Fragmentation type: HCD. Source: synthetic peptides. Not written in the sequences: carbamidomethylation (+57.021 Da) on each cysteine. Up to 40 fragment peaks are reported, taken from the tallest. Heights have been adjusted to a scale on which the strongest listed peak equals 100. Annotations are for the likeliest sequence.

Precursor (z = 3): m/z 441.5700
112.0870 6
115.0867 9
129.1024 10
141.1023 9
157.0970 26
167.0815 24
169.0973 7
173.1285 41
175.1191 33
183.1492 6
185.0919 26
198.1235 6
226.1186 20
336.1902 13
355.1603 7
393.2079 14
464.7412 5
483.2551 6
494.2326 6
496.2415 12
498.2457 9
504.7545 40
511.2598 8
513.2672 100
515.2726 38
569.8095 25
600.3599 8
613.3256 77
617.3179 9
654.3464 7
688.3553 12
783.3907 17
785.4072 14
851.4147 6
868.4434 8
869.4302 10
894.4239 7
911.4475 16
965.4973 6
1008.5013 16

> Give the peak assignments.
ion	m/z
y1 +R	175.1191
y4 +PGW	515.2726
y5^2+ +R	336.1902
y7^2+ +QE	464.7412
y8^2+ +P	513.2672
y9^2+ +L	569.8095
y10^2+ +S	613.3256
b2 +PS	185.0919
y4-NH3	498.2457
y5-NH3	654.3464
y6-NH3	783.3907
y7-NH3	911.4475
y8-NH3	1008.5013
y8-NH3^2+	504.7545
b2-H2O	167.0815
a2	157.0970
int PQ-CO	198.1235
int PQ	226.1186
int PQE	355.1603
int PQER	511.2598
imm(R-NH3)	112.0870

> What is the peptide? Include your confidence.
PSLPQERPGWR (99%)

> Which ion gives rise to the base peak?
Ion y8^2+ is the peak at m/z 513.2672: the last 8 residues (PQERPGWR), charge 2+.